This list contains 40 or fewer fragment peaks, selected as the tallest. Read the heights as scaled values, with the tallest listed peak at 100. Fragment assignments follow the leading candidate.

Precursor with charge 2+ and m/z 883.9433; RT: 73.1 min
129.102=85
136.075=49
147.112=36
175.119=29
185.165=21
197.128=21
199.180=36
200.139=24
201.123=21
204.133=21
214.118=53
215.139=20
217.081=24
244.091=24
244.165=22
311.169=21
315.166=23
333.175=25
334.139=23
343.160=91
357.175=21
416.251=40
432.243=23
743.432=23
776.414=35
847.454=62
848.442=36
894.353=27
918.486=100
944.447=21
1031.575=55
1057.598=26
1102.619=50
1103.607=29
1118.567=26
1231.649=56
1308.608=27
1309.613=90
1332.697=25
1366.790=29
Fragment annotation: 918.486 = y(10), 129.102 = y(1)-H2O, 847.454 = y(9), 1231.649 = y(13), 1031.575 = y(11), 1102.619 = y(12), 147.112 = y(1), 776.414 = y(8), 1332.697 = y(14), 333.175 = y(3), 334.139 = b(3), 432.243 = y(4), 315.166 = y(3)-H2O, 204.133 = y(2), 357.175 = int AVEG
Rank 1: FADTTEALAATTAAVEGK
Posterior probability: 0.99
Modifications: none
Molecular formula: C76H123N19O29
Monoisotopic mass: 1765.8734 Da
Intensity explained: 44%
Bond coverage: 12 of 17
From protein: Nucleolar protein 58 (100117102, A0A7M7G379)
Residues: 50-67
Protein's organism: Nasonia vitripennis
Precursor neutral mass: 1765.872 Da
Order not shown by the fragments: F1-D3, T11-A14

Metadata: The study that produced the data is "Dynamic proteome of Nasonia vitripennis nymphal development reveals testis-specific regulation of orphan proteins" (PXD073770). The specimen is from Nasonia vitripennis. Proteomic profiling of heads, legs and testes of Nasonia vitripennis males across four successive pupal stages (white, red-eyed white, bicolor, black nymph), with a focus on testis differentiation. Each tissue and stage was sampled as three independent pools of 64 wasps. Protease used: trypsin. Spectra from Q Exactive HF.